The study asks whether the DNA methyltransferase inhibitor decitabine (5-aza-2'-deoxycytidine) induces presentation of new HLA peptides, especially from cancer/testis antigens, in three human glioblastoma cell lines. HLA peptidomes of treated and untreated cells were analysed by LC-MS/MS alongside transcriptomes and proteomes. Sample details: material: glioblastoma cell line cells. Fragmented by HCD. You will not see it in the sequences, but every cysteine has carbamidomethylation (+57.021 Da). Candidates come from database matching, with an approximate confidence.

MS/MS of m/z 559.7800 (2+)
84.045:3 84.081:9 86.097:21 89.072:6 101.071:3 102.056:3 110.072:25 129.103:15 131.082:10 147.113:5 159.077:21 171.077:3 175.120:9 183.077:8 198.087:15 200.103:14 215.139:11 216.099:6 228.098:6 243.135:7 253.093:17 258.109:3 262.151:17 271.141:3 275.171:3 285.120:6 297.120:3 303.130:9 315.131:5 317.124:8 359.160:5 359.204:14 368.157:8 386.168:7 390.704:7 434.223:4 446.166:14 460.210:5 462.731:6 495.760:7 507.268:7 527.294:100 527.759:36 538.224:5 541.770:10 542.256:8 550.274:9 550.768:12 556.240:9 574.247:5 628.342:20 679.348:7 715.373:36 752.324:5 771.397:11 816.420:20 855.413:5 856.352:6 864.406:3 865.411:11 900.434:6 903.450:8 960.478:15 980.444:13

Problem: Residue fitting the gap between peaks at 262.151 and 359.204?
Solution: The step is 97.053; proline (P) has residue mass 97.053 and matches it.

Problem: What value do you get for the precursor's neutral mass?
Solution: Taking the proton mass 1.00728 off the m/z and then multiplying by 2 gives 1117.545 Da.

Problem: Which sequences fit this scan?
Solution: ASGSTSTPAPSR
Confidence in the match: 0.99

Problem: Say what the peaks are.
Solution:
175.12  y1+
262.15  y2+
359.20  y3+
527.29  y5+
628.34  y6+
715.37  y7+
816.42  y8+
903.45  y9+
960.48  y10+
159.08  b2+
216.10  b3+
303.13  b4+
198.09  b3-H2O+
285.12  b4-H2O+
386.17  b5-H2O+
574.25  b7-H2O+
131.08  a2+
550.77  parent-H2O++

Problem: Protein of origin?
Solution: ATP-citrate synthase (ACLY, P53396), residues 441 to 452.

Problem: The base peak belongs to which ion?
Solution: The identity of the m/z 527.294 peak is y5+: the last 5 residues (PAPSR), charge 1+.